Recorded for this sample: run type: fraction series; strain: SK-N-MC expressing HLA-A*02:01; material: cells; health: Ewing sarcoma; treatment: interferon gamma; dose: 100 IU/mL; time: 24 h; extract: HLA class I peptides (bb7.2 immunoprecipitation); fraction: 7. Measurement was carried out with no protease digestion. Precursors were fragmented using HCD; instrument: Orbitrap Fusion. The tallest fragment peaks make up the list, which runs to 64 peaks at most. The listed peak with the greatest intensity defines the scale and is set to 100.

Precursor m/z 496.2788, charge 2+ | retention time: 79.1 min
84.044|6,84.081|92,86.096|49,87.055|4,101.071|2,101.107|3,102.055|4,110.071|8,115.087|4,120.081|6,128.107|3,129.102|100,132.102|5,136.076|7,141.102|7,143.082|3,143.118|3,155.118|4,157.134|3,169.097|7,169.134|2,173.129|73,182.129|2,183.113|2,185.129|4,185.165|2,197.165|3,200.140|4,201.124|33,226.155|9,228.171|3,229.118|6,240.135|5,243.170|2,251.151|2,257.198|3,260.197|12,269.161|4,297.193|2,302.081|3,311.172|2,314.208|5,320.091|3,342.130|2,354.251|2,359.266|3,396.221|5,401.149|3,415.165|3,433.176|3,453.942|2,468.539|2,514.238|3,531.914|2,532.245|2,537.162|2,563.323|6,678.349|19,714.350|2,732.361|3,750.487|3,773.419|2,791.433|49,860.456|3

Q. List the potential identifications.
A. SLLDCTVKI
ID confidence: almost certain

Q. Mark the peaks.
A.
- y1+, 132.102
- y2+, 260.197
- y3+, 359.266
- y5+, 563.323
- y6+, 678.349
- y7+, 791.433
- y7++, 396.221
- b2+, 201.124
- b3+, 314.208
- b5+, 532.245
- b7+, 732.361
- b8+, 860.456
- y2-NH3+, 243.170
- y7-H2O+, 773.419
- b2-H2O+, 183.113
- b5-H2O+, 514.238
- b7-H2O+, 714.350
- a2+, 173.129
- VK internal, 228.171
- LD internal, 229.118
- DCT-H2O internal, 302.081
- DCT internal, 320.091
- LDCT internal, 433.176
- immonium K-NH3, 84.081
- immonium L/I, 86.096
- immonium K, 101.107

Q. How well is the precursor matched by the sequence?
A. With a calculated m/z of 496.2783, the error comes to +1.1 ppm.